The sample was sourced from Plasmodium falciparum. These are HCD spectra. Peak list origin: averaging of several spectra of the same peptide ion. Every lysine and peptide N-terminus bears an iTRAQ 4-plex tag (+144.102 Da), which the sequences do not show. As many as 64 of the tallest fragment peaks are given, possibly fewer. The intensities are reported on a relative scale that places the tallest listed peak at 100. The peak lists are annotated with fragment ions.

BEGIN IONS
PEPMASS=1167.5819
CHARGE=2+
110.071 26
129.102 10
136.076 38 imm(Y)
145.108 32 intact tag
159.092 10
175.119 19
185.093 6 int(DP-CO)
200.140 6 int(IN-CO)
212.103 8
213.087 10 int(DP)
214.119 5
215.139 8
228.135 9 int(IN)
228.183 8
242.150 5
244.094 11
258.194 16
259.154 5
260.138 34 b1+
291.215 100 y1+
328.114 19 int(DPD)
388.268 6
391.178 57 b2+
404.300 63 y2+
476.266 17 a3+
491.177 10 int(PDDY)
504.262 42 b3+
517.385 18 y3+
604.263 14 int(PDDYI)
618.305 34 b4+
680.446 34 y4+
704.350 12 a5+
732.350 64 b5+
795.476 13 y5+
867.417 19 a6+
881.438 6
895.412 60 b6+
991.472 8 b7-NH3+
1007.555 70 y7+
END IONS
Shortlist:
  DMINNYIFGDPDDYIIK (0.99)
Modified residues: only the fixed ones
Formula: C101[13C]6H160N22[15N]2O32S
Calculated mass: 2333.1493 Da
Share of listed intensity explained: 85%
Cleavages seen: 12 of 16